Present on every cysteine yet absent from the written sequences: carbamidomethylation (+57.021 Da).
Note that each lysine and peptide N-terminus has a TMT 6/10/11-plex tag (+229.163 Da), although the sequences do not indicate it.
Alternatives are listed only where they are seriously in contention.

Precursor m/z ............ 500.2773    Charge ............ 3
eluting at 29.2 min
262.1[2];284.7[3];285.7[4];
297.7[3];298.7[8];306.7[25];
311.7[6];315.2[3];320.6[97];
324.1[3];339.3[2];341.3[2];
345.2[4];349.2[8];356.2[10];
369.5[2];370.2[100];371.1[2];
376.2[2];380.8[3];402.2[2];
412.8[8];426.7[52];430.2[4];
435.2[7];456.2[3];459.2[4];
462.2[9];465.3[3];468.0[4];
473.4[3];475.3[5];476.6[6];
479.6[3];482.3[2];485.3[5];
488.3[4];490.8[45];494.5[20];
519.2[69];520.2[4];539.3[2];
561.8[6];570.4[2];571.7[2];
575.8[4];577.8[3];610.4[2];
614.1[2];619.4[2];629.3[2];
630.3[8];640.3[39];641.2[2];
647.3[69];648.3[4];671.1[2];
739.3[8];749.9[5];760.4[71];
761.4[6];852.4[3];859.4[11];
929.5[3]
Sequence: DGTHVLQGLSSR - confident
Chemical formula: C60[13C]4H108N19[15N]O21
Error: -0.1 ppm
Cleavages seen: 9 of 11
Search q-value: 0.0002
Taxon: Homo sapiens
Annotation: 370.2 b5++, 320.6 b4++, 760.4 y7+, 519.2 y5+, 647.3 y6+, 426.7 b6++, 490.8 b7++, 640.3 b4+, 494.5 precursor-H2O+++, 859.4 y8+, 462.2 y4+, 349.2 y3+, 739.3 b5+, 761.4 y7+ iso1, 475.3 a3+, 648.3 y6+ iso1, 575.8 b9++, 345.2 b1+, 520.2 y5+ iso1, 430.2 y8++, 380.8 y7++, 852.4 b6+, 577.8 y11++, 324.1 y6++, 641.2 b4+ iso1, 619.4 b10++, 402.2 b2+, 262.1 y2+

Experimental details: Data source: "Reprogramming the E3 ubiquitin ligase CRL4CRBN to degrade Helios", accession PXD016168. The biological material was derived from Homo sapiens. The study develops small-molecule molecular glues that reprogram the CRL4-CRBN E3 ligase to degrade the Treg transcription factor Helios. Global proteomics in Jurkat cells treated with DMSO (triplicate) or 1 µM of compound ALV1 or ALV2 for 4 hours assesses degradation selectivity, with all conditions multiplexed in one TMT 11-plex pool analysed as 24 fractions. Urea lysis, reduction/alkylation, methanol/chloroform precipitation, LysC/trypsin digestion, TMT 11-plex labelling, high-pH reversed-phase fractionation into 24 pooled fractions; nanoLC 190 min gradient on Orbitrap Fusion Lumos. The sample: run type: fraction series; strain: Jurkat; material: cells; health: T-cell acute lymphoblastic leukemia cell line; time: 4 hours; tmt channels: vehicle (DMSO) x3, ALV1 1 µM, ALV2 1 µM; fraction: 1. Proteins were subjected to digestion with trypsin. Tandem mass spectra were obtained on Orbitrap Fusion Lumos by means of CID fragmentation. The fragment scans are low resolution (about ±0.5 m/z).